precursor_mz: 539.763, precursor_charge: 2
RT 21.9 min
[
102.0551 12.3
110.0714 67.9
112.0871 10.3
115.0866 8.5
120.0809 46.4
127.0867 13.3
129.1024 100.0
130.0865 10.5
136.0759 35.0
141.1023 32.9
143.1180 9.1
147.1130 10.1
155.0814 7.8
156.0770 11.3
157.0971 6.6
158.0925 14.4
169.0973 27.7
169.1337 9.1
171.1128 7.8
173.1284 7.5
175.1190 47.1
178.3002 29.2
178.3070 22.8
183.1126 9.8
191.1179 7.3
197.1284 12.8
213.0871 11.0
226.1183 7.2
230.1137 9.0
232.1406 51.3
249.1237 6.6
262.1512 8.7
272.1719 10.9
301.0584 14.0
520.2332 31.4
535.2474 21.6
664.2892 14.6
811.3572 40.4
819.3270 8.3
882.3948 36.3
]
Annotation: 175.1190: y1 +R | 232.1406: y2 +G | 535.2474: y5 +TSD | 664.2892: y6 +E | 811.3572: y7 +F | 882.3948: y8 +A | 197.1284: b2 +VP | 158.0925: y1-NH3 | 169.1337: a2 | 102.0551: imm E | 112.0871: imm R-NH3 | 120.0809: imm F
What it could be:
1. VPAFETSDGR, 0.99
PTMs: none | Chemical formula: C46H71N13O17 | Matched intensity: 37% | Bonds covered: 6 of 9 | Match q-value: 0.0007 | From protein: Elongation factor 1-gamma (O3P69_004914, A0AAW0UEW4) | Protein positions: 56-65 | Observed mass: 1077.511 Da

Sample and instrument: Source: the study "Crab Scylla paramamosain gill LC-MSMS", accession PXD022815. The sample analysed here came from Scylla paramamosain. Digested with trypsin. The measurements used Orbitrap Fusion Lumos as the mass spectrometer and HCD for fragmentation.